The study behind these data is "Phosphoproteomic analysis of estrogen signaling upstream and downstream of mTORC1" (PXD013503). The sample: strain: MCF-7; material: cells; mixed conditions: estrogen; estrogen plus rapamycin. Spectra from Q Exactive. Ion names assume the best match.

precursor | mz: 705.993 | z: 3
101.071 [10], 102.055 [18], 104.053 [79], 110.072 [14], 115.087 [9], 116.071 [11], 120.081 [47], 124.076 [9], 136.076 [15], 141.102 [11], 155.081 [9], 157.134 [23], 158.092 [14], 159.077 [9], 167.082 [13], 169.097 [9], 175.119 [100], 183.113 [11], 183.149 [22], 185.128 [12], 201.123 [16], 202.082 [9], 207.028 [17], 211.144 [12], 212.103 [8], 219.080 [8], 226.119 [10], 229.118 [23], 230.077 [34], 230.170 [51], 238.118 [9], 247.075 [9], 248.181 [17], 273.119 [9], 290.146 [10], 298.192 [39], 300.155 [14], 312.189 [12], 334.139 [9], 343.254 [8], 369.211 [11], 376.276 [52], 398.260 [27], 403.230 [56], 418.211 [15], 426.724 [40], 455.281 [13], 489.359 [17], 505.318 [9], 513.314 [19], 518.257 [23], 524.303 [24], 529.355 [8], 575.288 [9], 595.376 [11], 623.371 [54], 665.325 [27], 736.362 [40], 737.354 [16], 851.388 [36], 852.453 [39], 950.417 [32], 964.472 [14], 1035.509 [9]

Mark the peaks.
175.119	y_1 +R
290.146	y_2 +D
403.230	y_3 +L
518.257	y_4 +D
665.325	y_5 +F
736.362	y_6 +A
851.388	y_7 +D
964.472	y_8 +L
1035.509	y_9 +A
398.260	b_2 +(tmt)-PA
455.281	b_3 +G
950.417	b_7
158.092	y_1-17
273.119	y_2-17
524.303	b_4-98
623.371	b_5-98
157.134	int(AL-28)
185.128	int(AL)
201.123	int(LD-28)
202.082	int(ND-28)
219.080	int(DM-28)
229.118	int(LD)
230.077	int(ND)
247.075	int(DM)
300.155	int(ALD)
334.139	int(DAF)
104.053	imm(M)
120.081	imm(F)
230.170	intact tag
737.354	y_6 isotope

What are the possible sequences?
(tmt)-PAGS(ph)VNDMALDAFDLDR
Chance of being right: 99%

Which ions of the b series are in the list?
b2, b3 and b7.

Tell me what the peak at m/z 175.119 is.
The annotation at m/z 175.119 is y_1, which stands for the last residue (R), charge 1+.